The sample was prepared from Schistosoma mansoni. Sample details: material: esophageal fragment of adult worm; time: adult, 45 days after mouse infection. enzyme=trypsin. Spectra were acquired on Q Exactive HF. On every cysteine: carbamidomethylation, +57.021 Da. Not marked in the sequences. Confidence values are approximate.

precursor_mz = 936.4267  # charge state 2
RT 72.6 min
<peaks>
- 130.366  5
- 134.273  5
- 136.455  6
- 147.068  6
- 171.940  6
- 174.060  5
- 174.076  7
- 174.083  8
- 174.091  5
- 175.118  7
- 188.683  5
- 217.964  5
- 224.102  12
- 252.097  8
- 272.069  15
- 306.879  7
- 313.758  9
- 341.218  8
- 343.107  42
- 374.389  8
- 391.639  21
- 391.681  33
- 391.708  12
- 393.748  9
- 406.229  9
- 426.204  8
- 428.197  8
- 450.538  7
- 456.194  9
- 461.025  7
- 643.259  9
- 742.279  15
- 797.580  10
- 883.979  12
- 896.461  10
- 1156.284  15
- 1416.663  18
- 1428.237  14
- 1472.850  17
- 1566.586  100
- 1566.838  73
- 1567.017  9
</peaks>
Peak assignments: {"272.07": "b2", "343.11": "b3", "406.23": "y4", "428.20": "a4", "456.19": "b4", "742.28": "b7", "896.46": "y8", "1416.66": "y13"}
Suggested sequence: [Gln->pyro-Glu]-QCAIDNGAYTFLETSAK
Estimated probability: 90%
Alternatives: none found
PTMs: cyclisation to pyroglutamate on the N-terminus
Monoisotopic mass: 1870.8407 Da
Error: -1.0 ppm
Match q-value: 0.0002
Protein match: Ras-related protein Rab-4A (c6680_g1_i1, A0A146MI69)
Observed mass: 1870.839 Da